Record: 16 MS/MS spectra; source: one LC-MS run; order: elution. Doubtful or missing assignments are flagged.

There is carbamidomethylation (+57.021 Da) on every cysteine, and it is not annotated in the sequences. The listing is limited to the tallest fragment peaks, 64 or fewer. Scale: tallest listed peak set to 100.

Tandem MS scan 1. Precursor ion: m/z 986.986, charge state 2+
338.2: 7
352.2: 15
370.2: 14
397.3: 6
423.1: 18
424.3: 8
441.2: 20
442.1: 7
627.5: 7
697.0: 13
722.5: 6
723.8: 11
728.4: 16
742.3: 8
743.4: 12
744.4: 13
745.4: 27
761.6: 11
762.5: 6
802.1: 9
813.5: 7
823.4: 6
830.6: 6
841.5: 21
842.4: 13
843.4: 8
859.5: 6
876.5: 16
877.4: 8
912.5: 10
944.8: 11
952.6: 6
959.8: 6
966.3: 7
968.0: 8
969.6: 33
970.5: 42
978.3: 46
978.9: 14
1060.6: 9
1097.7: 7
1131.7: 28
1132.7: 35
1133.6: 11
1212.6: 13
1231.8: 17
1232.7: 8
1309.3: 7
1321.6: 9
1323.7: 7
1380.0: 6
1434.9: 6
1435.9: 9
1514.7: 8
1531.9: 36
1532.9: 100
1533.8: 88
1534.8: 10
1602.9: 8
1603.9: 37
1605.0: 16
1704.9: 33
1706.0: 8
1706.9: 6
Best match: MHTAPGFVAALDQSGGSTPK as its M+1 isotope (very likely)
Calculated mass: 1970.9520 Da
Explained peaks: y8 761.6, y9 876.5, y11 1060.6, y12 1131.7, y15 1434.9, y16 1531.9, y17 1602.9, y17(2+) 802.1, b3 370.2, b4 441.2, b7 742.3, b8 841.5, b9 912.5, y8-H2O 743.4, y8-NH3 744.4, y9-NH3 859.5, y13-H2O 1212.6, b3-H2O 352.2, b8-H2O 823.4, b13-H2O 1321.6, a8 813.5, b4 M+1 442.1, y8 M+1 762.5, b8 M+1 842.4, y9 M+1 877.4

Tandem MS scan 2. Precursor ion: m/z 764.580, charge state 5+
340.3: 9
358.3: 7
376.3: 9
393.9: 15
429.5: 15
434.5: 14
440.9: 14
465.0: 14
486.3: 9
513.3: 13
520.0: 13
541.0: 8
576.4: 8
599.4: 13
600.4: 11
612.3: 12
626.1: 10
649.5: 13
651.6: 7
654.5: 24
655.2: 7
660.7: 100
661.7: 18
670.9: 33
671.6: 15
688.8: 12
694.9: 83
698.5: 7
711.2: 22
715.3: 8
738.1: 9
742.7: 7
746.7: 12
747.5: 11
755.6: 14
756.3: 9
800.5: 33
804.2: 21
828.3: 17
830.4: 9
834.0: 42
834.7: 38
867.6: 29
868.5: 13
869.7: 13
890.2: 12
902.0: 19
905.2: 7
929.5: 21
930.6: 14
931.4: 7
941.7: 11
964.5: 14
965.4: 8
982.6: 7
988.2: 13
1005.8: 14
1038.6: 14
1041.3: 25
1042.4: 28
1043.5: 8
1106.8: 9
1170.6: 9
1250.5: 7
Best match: RTYLDHAATSPLRPCAAQAMADTPALGNPSAVHGSGR as its M+1 isotope (likely); or RTYLDHAATSPLRPCAAQAMADTPALGN[+0.9840]PSAVHGSGR (long shot); or RTYLDHAATSPLRPCAAQ[+0.9840]AMADTPALGNPSAVHGSGR (long shot)
Deamidation and a 13C precursor both add about 1 Da.
Explained peaks (best match): y4 376.3, y5 513.3, y6 612.3, y9 867.6, y9(2+) 434.5, y11 1038.6, y11(2+) 520.0, y12(2+) 576.4, y14(2+) 660.7, y18(2+) 869.7, y19(2+) 905.2, b5 649.5, b6(2+) 393.9, b7(2+) 429.5, b8(2+) 465.0, b17(2+) 941.7, b18(3+) 670.9, b19(2+) 1041.3, b20(2+) 1106.8, b22(3+) 800.5, b23(2+) 1250.5, b23(3+) 834.0, y4-H2O 358.3, y10-NH3 or y29(3+) 964.5, b18(2+) or y31-H2O(3+) 1005.8, y9 M+1 868.5

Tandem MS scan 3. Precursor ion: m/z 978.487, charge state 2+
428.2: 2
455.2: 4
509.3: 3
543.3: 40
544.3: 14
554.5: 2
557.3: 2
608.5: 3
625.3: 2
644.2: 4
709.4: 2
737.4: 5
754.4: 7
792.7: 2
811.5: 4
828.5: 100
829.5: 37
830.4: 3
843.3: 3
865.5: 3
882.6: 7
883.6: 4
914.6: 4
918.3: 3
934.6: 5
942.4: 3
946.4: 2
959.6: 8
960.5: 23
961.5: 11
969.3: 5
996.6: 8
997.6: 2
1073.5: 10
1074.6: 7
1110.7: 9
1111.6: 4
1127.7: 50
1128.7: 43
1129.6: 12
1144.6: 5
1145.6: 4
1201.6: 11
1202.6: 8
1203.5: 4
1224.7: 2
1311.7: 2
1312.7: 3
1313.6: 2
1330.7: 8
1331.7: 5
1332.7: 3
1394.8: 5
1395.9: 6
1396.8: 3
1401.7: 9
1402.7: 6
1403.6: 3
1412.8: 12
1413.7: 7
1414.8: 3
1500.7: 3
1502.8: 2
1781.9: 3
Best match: NGVIAVAEGANMPSTPEAAR as its M+1 isotope (near certain)
Calculated mass: 1953.9578 Da
Explained peaks: y5 543.3, y8 828.5, y9 959.6, y10 1073.5, y11 1144.6, y12 1201.6, y13 1330.7, y14 1401.7, y15 1500.7, b5 455.2, b6 554.5, b7 625.3, b8 754.4, b10 882.6, b11 996.6, b12 1127.7, b13 1224.7, b14 1311.7, b15 1412.8, y4-H2O 428.2, y9-NH3 942.4, y13-H2O 1312.7, b7-NH3 608.5, b8-NH3 737.4, b10-NH3 865.5, b12-NH3 1110.7, b15-H2O 1394.8, b15-NH3 1395.9, y5 M+1 544.3, y8 M+1 829.5, b10 M+1 883.6, b11 M+1 997.6, y10 M+1 1074.6, b12-NH3 M+1 1111.6, b12 M+1 1128.7, y11 M+1 1145.6, y12 M+1 1202.6, y13 M+1 1331.7, b15-NH3 M+1 1396.8, y14 M+1 1402.7, b15 M+1 1413.7

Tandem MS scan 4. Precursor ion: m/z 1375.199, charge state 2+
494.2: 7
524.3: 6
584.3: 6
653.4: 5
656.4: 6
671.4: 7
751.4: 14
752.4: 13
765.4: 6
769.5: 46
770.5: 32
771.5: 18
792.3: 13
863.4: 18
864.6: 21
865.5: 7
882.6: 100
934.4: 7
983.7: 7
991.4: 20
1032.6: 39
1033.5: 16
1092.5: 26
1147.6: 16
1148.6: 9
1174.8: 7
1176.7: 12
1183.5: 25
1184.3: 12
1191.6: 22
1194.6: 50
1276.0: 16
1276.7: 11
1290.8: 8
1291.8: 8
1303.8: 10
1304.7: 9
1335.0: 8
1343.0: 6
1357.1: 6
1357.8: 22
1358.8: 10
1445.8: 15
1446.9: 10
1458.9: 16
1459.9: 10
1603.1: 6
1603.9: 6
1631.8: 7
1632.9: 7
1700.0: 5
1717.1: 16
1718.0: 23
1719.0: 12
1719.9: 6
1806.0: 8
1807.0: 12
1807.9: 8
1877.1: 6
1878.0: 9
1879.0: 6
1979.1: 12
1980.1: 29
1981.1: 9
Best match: VVGKPIMFASSGEGLKDFDVFHPDR as its M+1 isotope (near certain)
Calculated mass: 2747.3741 Da
Explained peaks: y4 524.3, y5 671.4, y6 770.5, y8 1032.6, y9 1147.6, y12 1445.8, y14 1631.8, y16 1806.0, y17 1877.1, y21(2+) 1183.5, y23(2+) 1276.0, b12 1174.8, b13 1303.8, b17 1717.1, b19 1979.1, y5-H2O 653.4, b17-NH3 1700.0, y6 M+1 771.5, y8 M+1 1033.5, y9 M+1 1148.6, b13 M+1 1304.7, y12 M+1 1446.9, y14 M+1 1632.9

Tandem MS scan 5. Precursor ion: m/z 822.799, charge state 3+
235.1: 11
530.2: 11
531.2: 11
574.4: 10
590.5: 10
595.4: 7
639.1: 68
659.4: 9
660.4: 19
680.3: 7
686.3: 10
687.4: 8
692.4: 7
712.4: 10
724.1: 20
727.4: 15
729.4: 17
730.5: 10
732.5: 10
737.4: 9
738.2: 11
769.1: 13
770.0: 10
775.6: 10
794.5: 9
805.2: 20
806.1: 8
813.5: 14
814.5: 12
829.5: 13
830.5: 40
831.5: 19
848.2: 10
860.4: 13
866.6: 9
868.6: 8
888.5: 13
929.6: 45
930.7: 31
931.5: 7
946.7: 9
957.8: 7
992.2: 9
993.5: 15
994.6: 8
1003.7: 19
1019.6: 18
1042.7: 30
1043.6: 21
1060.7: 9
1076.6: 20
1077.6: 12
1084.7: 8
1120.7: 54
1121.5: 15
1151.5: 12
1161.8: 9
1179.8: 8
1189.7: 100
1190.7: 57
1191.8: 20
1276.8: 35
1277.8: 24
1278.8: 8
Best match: RVELTQYEGIPHLVTPIITSAK as its M+1 isotope (very likely)
Calculated mass: 2464.3690 Da
Explained peaks: y7 729.4, y8 830.5, y9 929.6, y10 1042.7, y11 1179.8, y11(2+) 590.5, y12 1276.8, y12(2+) 639.1, y14(2+) 724.1, b6 727.4, b8 1019.6, b9 1076.6, b10 1189.7, b10(2+) 595.4, b13(2+) 769.1, y8-NH3 813.5, b12(2+) or y7-NH3 712.4, y7 M+1 730.5, y8 M+1 831.5, y9 M+1 930.7, y10 M+1 1043.6, b9 M+1 1077.6, b10 M+1 1190.7, y12 M+1 1277.8

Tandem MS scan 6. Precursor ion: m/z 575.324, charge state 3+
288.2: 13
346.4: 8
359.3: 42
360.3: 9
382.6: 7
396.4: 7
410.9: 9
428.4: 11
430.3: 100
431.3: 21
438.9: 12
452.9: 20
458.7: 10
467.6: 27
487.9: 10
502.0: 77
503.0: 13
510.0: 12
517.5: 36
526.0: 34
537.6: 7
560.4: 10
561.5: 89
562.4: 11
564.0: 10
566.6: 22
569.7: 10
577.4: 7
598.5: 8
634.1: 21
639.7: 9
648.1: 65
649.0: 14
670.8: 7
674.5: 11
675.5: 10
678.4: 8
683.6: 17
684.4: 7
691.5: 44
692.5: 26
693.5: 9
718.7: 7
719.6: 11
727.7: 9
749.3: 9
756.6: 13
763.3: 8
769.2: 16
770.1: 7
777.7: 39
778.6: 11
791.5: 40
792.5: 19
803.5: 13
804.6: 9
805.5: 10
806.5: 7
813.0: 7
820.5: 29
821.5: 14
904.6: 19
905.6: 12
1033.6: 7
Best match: VAVVHN[+0.9840]GIIENFAALR (very likely)
Calculated mass: 1722.9417 Da
Explained peaks: y2 288.2, y3 359.3, y4 430.3, y5 577.4, y6 691.5, y6(2+) 346.4, y7 820.5, y7(2+) 410.9, y8(2+) 467.6, y14(2+) 777.7, y15(2+) 813.0, b8 791.5, b8(2+) 396.4, b9 904.6, b10 1033.6, b10(2+) 517.5, b12(2+) 648.1, b13(2+) 683.6, y5-NH3 560.4, y7-NH3 803.5, b9(2+) or y12(3+) 452.9, b13-H2O(2+) or y6-NH3 674.5, y3 M+1 360.3, y4 M+1 431.3, y6 M+1 692.5, b8 M+1 792.5, y7 M+1 821.5, b9 M+1 905.6

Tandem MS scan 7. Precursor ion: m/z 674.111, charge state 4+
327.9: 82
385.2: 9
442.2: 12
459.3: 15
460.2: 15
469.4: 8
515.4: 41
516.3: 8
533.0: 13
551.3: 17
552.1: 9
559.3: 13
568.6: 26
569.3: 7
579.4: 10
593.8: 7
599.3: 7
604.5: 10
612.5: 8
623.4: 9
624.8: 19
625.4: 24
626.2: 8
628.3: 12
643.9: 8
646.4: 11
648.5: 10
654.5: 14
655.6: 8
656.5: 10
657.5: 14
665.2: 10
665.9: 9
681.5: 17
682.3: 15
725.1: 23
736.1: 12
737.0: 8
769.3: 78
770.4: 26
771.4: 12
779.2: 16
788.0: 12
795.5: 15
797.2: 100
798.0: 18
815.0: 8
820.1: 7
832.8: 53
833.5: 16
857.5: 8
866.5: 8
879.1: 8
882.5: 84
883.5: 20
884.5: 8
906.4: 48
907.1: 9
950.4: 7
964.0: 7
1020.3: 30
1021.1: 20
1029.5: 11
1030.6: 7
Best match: RPDEGDVLFAGSSILASHADLRPLR as its M+1 isotope (near certain)
Calculated mass: 2691.4093 Da
Explained peaks: y5 654.5, y5(2+) 327.9, y9(2+) 533.0, y12(2+) 681.5, y13(2+) 725.1, y15(2+) 797.2, y16(2+) 832.8, y17(2+) 906.4, y17(3+) 604.5, b8 882.5, b9 1029.5, b9(2+) 515.4, b11(2+) 579.4, b15(2+) 779.2, b16(2+) 815.0, b20(2+) 1020.3, y6 or b7 769.3, y5 M+1 655.6, b8 M+1 883.5, b9 M+1 1030.6

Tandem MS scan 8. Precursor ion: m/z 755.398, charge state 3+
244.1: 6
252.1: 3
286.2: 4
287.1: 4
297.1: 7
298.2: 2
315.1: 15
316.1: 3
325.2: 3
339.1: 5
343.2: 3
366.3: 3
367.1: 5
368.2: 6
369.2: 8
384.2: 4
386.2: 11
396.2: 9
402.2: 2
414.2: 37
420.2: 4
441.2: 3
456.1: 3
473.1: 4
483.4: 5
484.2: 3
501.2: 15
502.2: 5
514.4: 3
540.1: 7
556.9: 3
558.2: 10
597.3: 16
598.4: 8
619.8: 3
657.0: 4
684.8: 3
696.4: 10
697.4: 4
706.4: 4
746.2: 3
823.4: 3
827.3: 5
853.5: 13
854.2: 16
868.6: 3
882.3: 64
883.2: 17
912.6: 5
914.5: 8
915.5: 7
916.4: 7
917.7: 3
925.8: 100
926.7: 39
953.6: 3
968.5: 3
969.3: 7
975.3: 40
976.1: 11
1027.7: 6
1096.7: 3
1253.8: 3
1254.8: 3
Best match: AGGEVSGPVVVGQ[+0.9840]VLSMVPESHK (toss-up); or AGGEVSGPVVVGQVLSMVPESHK as its M+1 isotope (long shot)
Deamidation and a 13C precursor both add about 1 Da.
Explained peaks (best match): y5 597.3, y6 696.4, y7 827.3, y8 914.5, y9 1027.7, y9(2+) 514.4, y12(2+) 657.0, y13(2+) 706.4, y16(2+) 854.2, y17(2+) 882.3, y18(2+) 925.8, y19(2+) 975.3, b4 315.1, b5 414.2, b6 501.2, b7 558.2, b10 853.5, b4-H2O 297.1, b5-H2O 396.2, a4 287.1, a5 386.2, b6 M+1 502.2, y5 M+1 598.4

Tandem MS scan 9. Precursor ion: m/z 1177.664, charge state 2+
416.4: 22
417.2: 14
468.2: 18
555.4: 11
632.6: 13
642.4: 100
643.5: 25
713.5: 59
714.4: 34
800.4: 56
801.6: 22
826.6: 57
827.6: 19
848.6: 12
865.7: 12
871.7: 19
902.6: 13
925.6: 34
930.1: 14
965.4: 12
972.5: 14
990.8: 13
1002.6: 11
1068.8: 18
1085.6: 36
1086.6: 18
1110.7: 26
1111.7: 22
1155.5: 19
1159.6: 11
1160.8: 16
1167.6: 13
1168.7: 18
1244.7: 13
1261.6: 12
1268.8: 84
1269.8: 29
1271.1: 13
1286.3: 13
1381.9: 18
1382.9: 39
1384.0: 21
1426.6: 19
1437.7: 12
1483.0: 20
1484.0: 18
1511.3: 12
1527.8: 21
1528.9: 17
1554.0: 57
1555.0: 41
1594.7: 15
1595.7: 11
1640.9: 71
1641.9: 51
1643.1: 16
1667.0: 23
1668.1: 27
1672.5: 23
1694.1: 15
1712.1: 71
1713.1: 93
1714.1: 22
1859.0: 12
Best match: KAMLQDIATLTGGQVIAPEVGLK as its M+1 isotope (near certain)
Calculated mass: 2352.3087 Da
Explained peaks: y4 416.4, y6 642.4, y7 713.5, y8 826.6, y9 925.6, y11 1110.7, y12 1167.6, y13 1268.8, y14 1381.9, y15 1483.0, y16 1554.0, y17 1667.0, b7 800.4, b9 972.5, b10 1085.6, b15 1527.8, b16 1640.9, b17 1712.1, b5-NH3 555.4, y21-H2O(2+) or b10-NH3 1068.8, y6 M+1 643.5, y7 M+1 714.4, b7 M+1 801.6, y8 M+1 827.6, b10 M+1 1086.6, y11 M+1 1111.7, y13 M+1 1269.8, y15 M+1 1484.0, b15 M+1 1528.9, y16 M+1 1555.0, b16 M+1 1641.9, y17 M+1 1668.1, b17 M+1 1713.1

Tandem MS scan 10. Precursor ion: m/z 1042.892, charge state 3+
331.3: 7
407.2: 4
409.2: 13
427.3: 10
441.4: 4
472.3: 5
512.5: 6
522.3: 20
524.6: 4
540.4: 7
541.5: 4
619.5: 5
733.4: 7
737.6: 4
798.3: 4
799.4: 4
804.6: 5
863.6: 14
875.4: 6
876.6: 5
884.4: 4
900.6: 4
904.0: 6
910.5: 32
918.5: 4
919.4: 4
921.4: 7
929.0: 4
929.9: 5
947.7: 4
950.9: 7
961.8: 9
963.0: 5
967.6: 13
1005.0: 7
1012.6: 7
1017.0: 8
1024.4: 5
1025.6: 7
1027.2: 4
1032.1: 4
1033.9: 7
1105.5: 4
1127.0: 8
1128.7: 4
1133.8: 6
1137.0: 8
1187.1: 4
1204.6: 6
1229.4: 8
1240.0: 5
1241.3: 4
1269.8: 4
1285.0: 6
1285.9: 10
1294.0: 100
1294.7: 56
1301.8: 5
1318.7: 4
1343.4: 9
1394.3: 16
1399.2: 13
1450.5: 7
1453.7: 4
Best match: ILLTVPGCPLKDTLREDVTEAATSVDGVR as its M+1 isotope (very likely)
Calculated mass: 3124.6438 Da
Explained peaks: y3 331.3, y7 733.4, y8 804.6, y9 875.4, y11 1105.5, y12 1204.6, y18(2+) 967.6, y24(2+) 1294.0, y25(2+) 1343.4, y27(2+) 1450.5, b4 441.4, b5 540.4, b16(2+) 904.0, b17(2+) 961.8, b5-H2O 522.3, b6-H2O 619.5

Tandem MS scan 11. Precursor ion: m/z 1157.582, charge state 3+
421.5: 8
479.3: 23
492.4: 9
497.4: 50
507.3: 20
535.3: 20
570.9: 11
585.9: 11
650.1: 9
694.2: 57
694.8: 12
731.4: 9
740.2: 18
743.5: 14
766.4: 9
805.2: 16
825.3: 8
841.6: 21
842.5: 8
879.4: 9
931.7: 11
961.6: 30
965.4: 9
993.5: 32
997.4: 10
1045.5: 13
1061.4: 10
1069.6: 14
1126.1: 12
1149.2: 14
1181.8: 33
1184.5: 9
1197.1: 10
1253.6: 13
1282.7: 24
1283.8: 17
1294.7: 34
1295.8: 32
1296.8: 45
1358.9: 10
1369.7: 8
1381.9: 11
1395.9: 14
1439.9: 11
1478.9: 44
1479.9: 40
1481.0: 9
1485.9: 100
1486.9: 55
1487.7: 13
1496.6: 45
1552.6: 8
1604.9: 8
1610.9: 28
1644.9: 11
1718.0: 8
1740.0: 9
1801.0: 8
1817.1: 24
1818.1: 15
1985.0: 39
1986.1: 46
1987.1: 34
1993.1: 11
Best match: RVVHYADLDVFAVPYDMPVTGYGTSNVNTLR as its M+1 isotope (very likely)
Calculated mass: 3468.7136 Da
Explained peaks: y9 961.6, y11 1181.8, y12 1282.7, y13 1381.9, y14 1478.9, y14(2+) 740.2, y18 1985.0, y18(2+) 993.5, b4 492.4, b7 841.6, b7(2+) 421.5, b9 1069.6, b9(2+) 535.3, b12(2+) 694.2, b13 1485.9, b13(2+) 743.5, b18(2+) 1045.5, b12-NH3 1369.7, a15 1718.0, b7 M+1 842.5, y14 M+1 1479.9, b13 M+1 1486.9, y18 M+1 1986.1

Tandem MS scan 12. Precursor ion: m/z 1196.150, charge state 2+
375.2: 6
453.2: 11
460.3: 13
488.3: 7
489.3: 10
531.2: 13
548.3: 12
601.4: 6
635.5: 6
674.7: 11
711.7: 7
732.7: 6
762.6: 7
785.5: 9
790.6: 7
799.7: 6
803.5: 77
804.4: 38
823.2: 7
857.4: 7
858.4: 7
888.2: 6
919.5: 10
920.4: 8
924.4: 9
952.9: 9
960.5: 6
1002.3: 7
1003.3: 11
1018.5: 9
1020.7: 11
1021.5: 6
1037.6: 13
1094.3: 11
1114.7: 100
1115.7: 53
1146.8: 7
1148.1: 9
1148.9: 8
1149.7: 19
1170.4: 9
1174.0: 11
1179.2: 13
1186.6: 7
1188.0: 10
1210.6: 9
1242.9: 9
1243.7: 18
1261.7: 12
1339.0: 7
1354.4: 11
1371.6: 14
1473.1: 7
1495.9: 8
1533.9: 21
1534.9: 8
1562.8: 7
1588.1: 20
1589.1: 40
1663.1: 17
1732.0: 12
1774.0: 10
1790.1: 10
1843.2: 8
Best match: GFLAVLQQYQKPVDAALGTSQ[+0.9840]R (likely); or GFLAVLQQYQ[+0.9840]KPVDAALGTSQR (long shot)
Explained peaks (best match): y9 919.5, y10 1018.5, y11 1115.7, y12 1243.7, y15 1663.1, y17(2+) 952.9, y18(2+) 1002.3, y19(2+) 1037.6, y20(2+) 1094.3, b5 488.3, b6 601.4, b8 857.4, b9 1020.7, b13 1473.1, b14 1588.1, b17 1843.2, y15-H2O(2+) 823.2, y16-NH3 1774.0, b7-H2O 711.7, a5 460.3

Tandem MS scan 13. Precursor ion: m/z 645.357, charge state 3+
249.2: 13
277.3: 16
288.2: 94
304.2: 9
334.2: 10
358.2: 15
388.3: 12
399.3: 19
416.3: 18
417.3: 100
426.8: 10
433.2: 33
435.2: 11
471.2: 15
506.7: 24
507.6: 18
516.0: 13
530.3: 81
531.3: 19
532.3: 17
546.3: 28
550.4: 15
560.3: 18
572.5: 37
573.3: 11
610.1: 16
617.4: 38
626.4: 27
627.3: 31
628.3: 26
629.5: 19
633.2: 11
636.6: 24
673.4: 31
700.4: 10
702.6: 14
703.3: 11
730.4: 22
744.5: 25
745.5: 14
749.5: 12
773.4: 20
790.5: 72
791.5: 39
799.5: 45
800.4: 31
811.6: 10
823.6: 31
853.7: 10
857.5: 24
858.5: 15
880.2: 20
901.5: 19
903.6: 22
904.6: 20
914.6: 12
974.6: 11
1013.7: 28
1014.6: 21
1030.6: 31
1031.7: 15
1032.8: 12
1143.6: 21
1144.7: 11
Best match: MAGALNAAGTTAIFINQLR as its M+1 isotope (very likely)
Calculated mass: 1932.0251 Da
Explained peaks: y2 288.2, y3 416.3, y4 530.3, y6 790.5, y7 903.6, y8 974.6, y11(2+) 617.4, y18(2+) 901.5, b8 700.4, b12 1030.6, b12(2+) 516.0, b13 1143.6, b13(2+) 572.5, b15(2+) 702.6, b17(2+) 823.6, b18(2+) 880.2, y3-NH3 399.3, y5-NH3 626.4, y6-NH3 773.4, b11-H2O(2+) 471.2, y4 M+1 531.3, y6 M+1 791.5, b12 M+1 1031.7, b13 M+1 1144.7

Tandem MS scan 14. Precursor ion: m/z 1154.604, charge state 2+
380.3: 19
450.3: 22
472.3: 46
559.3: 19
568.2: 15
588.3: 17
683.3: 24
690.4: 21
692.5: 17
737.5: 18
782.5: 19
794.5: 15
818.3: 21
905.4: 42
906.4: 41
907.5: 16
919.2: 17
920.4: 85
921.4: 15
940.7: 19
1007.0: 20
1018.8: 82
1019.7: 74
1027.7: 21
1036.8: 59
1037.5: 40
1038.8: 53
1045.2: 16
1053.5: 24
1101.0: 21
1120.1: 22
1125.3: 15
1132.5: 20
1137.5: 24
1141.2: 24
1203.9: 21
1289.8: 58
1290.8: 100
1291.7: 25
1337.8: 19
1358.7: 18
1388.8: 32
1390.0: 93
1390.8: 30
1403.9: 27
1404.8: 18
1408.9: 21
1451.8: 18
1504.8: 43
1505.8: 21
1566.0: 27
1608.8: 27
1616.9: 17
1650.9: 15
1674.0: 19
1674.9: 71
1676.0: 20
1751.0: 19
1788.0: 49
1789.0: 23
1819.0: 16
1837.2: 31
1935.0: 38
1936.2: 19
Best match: VHHFLGLDVSAILSQ[+0.9840]MSPAER (very likely)
Calculated mass: 2307.1682 Da
Explained peaks: y4 472.3, y5 559.3, y6 690.4, y10 1132.5, y11 1203.9, y12 1290.8, y13 1390.0, y14 1504.8, y16 1674.9, y17 1788.0, y18 1935.0, y19(2+) 1036.8, b9 1018.8, b12 1289.8, b17 1837.2, y19-H2O(2+) 1027.7, b17-H2O 1819.0, y12 M+1 1291.7, y14 M+1 1505.8, y16 M+1 1676.0, y17 M+1 1789.0, y18 M+1 1936.2

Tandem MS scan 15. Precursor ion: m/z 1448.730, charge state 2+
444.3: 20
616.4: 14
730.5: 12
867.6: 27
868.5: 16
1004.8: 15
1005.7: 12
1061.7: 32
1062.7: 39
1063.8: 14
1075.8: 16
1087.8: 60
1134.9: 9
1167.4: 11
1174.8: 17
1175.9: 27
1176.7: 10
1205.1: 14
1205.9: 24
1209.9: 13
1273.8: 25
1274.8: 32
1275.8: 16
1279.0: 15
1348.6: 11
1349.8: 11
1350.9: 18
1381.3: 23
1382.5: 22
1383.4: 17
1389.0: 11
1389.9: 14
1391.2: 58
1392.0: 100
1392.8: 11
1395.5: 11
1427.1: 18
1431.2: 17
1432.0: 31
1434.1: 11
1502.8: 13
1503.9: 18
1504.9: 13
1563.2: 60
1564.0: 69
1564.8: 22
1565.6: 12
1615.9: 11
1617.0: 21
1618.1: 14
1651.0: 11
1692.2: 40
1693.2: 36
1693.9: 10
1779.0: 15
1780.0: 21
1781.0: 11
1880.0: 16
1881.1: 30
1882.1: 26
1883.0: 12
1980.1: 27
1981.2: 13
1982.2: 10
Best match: DSVMNSIGIVTYLNDVIGHHNGDLVGR as its M+1 isotope (toss-up); or DSVMNSIGIVTYLNDVIGHHN[+0.9840]GDLVGR (long shot); or DSVMNSIGIVTYLN[+0.9840]DVIGHHNGDLVGR (long shot)
Deamidation and a 13C precursor both add about 1 Da.
Explained peaks (best match): y4 444.3, y8 867.6, y9 1004.8, y10 1061.7, y11 1174.8, y12 1273.8, y13 1389.0, y14 1502.8, y15 1615.9, y16 1779.0, y17 1880.0, a16 1693.9, y6 or b6-H2O 616.4, y7 or b7-NH3 730.5, y8 M+1 868.5, y9 M+1 1005.7

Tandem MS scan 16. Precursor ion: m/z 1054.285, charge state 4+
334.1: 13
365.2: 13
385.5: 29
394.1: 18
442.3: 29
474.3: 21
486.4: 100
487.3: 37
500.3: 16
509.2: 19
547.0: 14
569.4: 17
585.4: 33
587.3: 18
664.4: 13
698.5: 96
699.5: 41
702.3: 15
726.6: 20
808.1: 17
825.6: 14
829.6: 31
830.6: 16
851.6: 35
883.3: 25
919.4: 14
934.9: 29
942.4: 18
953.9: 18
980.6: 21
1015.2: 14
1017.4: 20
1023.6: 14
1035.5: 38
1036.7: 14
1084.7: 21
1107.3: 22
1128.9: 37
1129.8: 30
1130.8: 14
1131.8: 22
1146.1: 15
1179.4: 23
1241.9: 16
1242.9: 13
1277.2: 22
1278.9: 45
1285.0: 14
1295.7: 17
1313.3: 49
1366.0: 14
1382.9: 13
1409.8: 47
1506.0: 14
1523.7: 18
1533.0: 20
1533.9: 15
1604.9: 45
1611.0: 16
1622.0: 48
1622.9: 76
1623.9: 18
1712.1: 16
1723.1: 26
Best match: FMDVDAVDAAGTTPLRPYLAQIDAITDAADLMAVLGAQHR as its M+1 isotope (toss-up); or MSAFIVETRYDPAHEEERLAIRPQHLQYLDGLMER (long shot)
More than one sequence is compatible with the scan.
Explained peaks (best match): y8 851.6, y24(2+) 1277.2, y33(3+) 1146.1, b3 394.1, b10 1035.5, y6-NH3 664.4, b10-H2O or b19(2+) 1017.4, b10 M+1 1036.7

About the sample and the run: Sampled organism(s): Cutibacterium granulosum DSM 20700. Digestion: trypsin. The measurements used Orbitrap Fusion Lumos as the mass spectrometer and CID for fragmentation. MS2 resolution: low (0.5 m/z tolerance).